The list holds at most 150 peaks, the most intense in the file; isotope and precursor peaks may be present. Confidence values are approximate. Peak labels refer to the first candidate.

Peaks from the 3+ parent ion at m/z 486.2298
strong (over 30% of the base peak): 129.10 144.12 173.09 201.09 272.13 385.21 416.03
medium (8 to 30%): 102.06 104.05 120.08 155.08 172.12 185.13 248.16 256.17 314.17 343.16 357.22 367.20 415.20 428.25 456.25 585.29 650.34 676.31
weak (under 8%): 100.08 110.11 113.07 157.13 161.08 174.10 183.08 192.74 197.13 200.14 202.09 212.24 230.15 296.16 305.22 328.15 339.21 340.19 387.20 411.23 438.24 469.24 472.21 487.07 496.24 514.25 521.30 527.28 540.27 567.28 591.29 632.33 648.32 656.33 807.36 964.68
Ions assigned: 102.06 [Imm-E], 104.05 [Imm-M], 120.08 [Imm-F], 129.10 [y1-H2O], 230.15 [y2-H2O], 248.16 [y2], 387.20 [a3], 415.20 [b3], 521.30 [y5], 632.33 [y6-H2O], 648.32 [a6], 650.34 [y6], 676.31 [b6], 807.36 [b7]
What it could be:
1. REEFGGMESSVTK [highly likely]
Modifications: none | Chemical formula: C60H97N17O23S | Intensity explained: 18% | Bonds covered: 5 of 12 | Organism: Bacillus subtilis

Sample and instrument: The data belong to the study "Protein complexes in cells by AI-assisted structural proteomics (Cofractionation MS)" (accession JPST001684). The sample was obtained from Bacillus subtilis subsp. subtilis str. 168. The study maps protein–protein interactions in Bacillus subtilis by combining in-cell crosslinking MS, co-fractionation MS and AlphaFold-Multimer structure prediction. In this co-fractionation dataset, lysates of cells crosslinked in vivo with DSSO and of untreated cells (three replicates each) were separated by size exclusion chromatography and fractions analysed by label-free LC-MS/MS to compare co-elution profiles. Conditions of this sample: strain: 168. Digestion of the proteins employed trypsin. Instrument of acquisition: Q Exactive.